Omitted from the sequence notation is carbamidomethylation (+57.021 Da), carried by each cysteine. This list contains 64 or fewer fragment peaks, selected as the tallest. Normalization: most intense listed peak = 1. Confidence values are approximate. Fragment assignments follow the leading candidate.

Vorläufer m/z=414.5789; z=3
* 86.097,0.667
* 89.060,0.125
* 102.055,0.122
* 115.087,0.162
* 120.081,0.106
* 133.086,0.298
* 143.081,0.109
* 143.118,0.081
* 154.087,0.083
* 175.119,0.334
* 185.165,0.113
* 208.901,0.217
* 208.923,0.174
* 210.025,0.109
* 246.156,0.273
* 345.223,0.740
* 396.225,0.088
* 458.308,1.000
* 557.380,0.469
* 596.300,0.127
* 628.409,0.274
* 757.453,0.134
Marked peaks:
175.119 y1
246.156 y2
345.223 y3
458.308 y4
557.380 y5
628.409 y6
757.453 y7
143.081 b2
396.225 b5-18
596.300 b7-18
115.087 a2
86.097 immonium L/I
102.055 immonium E
Hits:
* AAGTIAEAVIVAR: high, 99%
PTMs: none
Formula: C54H96N16O17
Calculated mass: 1240.7139 Da
Species: Amycolatopsis mediterranei
Neutral mass: 1240.715 Da

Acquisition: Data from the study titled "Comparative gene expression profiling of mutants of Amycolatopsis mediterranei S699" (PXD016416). Taxon: Amycolatopsis mediterranei S699. Sample details: material: cells. Peptides were generated by digestion with trypsin. Spectra were acquired on Q Exactive.